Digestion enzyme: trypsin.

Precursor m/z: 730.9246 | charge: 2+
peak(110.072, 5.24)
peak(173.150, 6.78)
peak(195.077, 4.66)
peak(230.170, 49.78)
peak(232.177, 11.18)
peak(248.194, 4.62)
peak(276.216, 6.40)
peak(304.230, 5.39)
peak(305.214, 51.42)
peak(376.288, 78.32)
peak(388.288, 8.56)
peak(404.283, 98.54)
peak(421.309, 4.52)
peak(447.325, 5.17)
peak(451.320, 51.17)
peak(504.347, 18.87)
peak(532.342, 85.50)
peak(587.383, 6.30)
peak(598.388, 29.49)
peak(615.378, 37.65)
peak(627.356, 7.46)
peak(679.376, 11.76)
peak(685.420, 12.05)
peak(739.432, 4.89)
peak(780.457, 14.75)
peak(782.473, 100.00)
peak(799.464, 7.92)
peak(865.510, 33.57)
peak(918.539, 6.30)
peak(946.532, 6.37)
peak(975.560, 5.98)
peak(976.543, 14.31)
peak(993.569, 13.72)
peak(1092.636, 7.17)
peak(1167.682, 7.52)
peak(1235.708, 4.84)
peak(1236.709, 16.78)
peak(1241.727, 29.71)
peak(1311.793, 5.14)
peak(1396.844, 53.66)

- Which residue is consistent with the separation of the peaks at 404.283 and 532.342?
  Taking the difference yields 128.059, in agreement with glutamine (Q), residue mass 128.059.

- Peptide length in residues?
  Residue count: 7.

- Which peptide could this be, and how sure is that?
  {"[TMTpro]-VQM[Oxidation]PSFK[TMTpro]": "99%"}

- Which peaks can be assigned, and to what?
  782.473 y4
404.283 b1
532.342 b2
376.288 a1
305.214 tag ion
451.320 y1
615.378 b3-CH4SO
865.510 y5-CH4SO
598.388 y2
504.347 a2
993.569 y6-CH4SO
685.420 y3
679.376 b3
799.464 b5-CH4SO
946.532 b6-CH4SO

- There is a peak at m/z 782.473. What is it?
  m/z 782.473, ion y4, the last 4 residues (PSFK), charge 1+.

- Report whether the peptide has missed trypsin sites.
  No, none.

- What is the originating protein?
  Protein AHNAK2 (AHNAK2, Q8IVF2), residues 1579 to 1585.

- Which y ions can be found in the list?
  y1, y2, y3 and y4.